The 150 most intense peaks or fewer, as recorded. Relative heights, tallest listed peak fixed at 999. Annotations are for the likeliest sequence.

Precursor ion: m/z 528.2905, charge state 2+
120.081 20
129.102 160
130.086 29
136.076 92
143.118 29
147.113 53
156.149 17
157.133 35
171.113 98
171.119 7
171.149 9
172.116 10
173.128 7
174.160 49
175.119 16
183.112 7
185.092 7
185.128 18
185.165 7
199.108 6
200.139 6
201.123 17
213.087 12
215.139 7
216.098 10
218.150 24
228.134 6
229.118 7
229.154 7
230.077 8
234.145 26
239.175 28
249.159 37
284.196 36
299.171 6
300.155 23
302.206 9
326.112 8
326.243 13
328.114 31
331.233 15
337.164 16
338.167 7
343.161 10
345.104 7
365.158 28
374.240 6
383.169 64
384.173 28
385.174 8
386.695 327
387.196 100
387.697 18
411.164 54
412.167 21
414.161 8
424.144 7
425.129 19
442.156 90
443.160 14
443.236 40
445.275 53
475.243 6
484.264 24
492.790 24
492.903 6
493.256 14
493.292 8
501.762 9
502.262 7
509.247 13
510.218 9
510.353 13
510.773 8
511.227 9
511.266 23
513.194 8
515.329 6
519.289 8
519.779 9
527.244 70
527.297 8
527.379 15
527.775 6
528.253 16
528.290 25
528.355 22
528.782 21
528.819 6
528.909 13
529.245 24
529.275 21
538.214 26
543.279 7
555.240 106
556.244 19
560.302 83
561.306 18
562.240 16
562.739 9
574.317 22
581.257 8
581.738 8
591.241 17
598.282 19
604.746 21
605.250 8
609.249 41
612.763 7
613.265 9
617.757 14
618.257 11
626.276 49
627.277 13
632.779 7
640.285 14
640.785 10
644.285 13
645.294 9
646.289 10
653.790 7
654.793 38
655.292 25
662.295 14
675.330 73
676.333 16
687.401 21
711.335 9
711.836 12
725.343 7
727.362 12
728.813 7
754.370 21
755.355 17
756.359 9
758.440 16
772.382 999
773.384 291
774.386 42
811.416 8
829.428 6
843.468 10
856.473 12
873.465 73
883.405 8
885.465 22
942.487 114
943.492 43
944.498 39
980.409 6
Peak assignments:
y1 147.113
y2 218.150
y3 331.233
y4 445.275
y5 560.302
y6 675.330
y7 772.382
y7++ 386.695
y8 885.465
y8++ 443.236
y9 942.487
b2 171.113
b3 284.196
b7 725.343
y1-H2O 129.102
y1-NH3 130.086
y2-H2O 200.139
y2-NH3 201.123
y5-NH3 543.279
y7-H2O 754.370
y7-NH3 755.355
a2 143.118
precursor-H2O++ 519.289
precursor-NH3++ 519.779
precursor++ 528.290
int IA-CO 157.133
int PD-CO 185.092
int IA 185.128
int PD 213.087
int NI 228.134
int DN 230.077
int NIA 299.171
int PDD 328.114
int DNI 343.161
int DDN 345.104
int PDDN 442.156
int PDDNI 555.240
int PDDNIA 626.276
b2 isotope 172.116
y7++ isotope 387.196
y7++ 2nd isotope 387.697
int PDDN isotope 443.160
int PDDNI isotope 556.244
y5 isotope 561.306
int PDDNIA isotope 627.277
y6 isotope 676.333
y7-NH3 isotope 756.359
y7 isotope 773.384
y7 2nd isotope 774.386
y9 isotope 943.492
y9 2nd isotope 944.498
Possible peptides:
* IGIPDDNIAK (confidence 99%)
Modified residues: none | Molecular formula: C46H78N12O16 | Matched intensity: 66% | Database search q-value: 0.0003 | Source protein: Saccharopine dehydrogenase [NAD(+), L-lysine-forming] (LYS1, P43065) | Residues: 228-237 | Measured neutral mass: 1054.566 Da | Residues whose order the peaks leave open: none

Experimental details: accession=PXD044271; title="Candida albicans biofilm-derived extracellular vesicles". The origin of the sample is Candida albicans. Biofilm EVs (20 µg protein) lysed in SDS with sonication, TCA precipitated, SP3 bead cleanup, DTT/IAA, Trypsin/Lys-C digestion; nanoLC (PepMap C18) coupled to Q Exactive, data-dependent MS/MS, Mascot search against Swiss-Prot Fungi. The protease used was trypsin. These spectra were measured on Q Exactive HF.